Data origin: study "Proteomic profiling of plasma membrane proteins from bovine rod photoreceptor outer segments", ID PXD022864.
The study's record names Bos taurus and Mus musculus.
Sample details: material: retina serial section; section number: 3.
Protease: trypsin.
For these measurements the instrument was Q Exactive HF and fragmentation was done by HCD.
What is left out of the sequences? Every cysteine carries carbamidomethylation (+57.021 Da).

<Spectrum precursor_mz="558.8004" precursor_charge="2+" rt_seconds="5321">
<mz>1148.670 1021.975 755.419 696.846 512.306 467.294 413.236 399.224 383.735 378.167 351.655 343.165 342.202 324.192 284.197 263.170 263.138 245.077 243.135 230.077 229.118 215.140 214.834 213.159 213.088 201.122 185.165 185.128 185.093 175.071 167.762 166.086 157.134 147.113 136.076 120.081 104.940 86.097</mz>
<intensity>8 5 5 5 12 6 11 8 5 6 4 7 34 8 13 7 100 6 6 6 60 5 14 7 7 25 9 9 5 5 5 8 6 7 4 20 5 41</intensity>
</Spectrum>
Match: VEIVAINDPF (0.99)
Error: -0.0 ppm
Bonds covered: 6 of 9
Cleavage: one end was not made by the enzyme
Fragment ions:
263.14: y2
229.12: b2
86.10: imm. L/I
342.20: b3
201.12: a2
120.08: imm. F
284.20: int. IVA
512.31: b5
413.24: int. EIVA
185.13: int. AI
185.17: int. IV-28
324.19: b3-18
166.09: y1
213.09: int. DP
213.16: int. IV
243.14: int. EI
230.08: int. ND
378.17: y3
157.13: int. AI-28
185.09: int. DP-28
215.14: int. EI-28